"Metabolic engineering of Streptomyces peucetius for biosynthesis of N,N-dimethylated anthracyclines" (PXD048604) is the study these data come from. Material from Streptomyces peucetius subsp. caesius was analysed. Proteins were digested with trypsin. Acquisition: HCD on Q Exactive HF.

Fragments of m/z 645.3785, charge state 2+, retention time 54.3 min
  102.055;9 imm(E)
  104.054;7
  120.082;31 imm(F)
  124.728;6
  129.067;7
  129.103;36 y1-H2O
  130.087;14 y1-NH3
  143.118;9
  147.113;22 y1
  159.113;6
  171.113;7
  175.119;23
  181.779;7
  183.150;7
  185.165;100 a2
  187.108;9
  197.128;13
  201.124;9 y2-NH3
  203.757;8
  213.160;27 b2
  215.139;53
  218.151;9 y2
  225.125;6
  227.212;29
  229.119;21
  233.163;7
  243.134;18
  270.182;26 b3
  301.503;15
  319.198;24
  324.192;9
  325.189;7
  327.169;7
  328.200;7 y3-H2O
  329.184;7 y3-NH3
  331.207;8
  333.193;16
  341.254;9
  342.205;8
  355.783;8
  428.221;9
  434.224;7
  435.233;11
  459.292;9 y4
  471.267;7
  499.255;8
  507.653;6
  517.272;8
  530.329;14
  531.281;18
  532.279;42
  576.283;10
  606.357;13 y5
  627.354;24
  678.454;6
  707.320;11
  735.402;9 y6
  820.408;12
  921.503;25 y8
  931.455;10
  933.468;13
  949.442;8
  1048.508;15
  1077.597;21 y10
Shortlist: {"LVGVSVEFLQAK": 0.99}
Modifications: none
Elemental formula: C60H100N14O17
Monoisotopic mass: 1288.7391 Da
Matched intensity: 39%
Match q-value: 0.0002
Precursor neutral mass: 1288.742 Da
Apparently also in the isolation window: EIVELMDQWK, 2+, precursor 645.82. Ions: 243.134: b2, 333.193: y2, 342.205: b3, 707.320: y5, 820.408: y6, 949.442: y7, 1048.508: y8